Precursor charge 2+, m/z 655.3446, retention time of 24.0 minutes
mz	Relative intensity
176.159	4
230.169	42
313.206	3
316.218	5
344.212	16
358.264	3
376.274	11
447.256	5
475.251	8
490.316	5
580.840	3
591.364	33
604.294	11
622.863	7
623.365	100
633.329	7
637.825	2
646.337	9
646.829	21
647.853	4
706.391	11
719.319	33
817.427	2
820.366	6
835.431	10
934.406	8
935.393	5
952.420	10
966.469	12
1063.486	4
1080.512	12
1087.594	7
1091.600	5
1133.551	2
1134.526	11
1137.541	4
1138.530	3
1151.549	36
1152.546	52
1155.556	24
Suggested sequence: (+229.16)-NMEDTNK(+229.16) (prob. 0.99)
Elemental formula: C48[13C]8H94N12[15N]2O19S; Calculated monoisotopic mass: 1308.6749 Da; Mass error: -0.2 ppm; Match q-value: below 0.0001; From protein: Sulfotransferase (LOC101091113, A0ABI7XJ22); Protein positions: 17-23; Measured neutral mass: 1308.675 Da
Annotated peaks: 230.169 is whole tag; 316.218 is a1+; 344.212 is b1+; 358.264 is y1-H2O+; 376.274 is y1+; 447.256 is a2+; 475.251 is b2+; 490.316 is y2+; 591.364 is y3+; 604.294 is b3+; 646.337 is precursor-H2O++; 646.829 is precursor-NH3++; 706.391 is y4+; 719.319 is b4+; 817.427 is y5-H2O+; 820.366 is b5+; 835.431 is y5+; 934.406 is b6+; 966.469 is y6+

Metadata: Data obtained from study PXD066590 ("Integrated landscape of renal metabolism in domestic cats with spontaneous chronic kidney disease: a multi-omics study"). In terms of species, the sample is from Felis catus. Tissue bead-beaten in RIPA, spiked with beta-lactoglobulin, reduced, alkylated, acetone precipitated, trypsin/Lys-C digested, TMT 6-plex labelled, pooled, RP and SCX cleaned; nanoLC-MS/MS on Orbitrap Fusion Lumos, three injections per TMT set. Conditions of this sample: material: kidney cortex. Protein cleavage by trypsin. What were the spectra measured on? Orbitrap Fusion Lumos.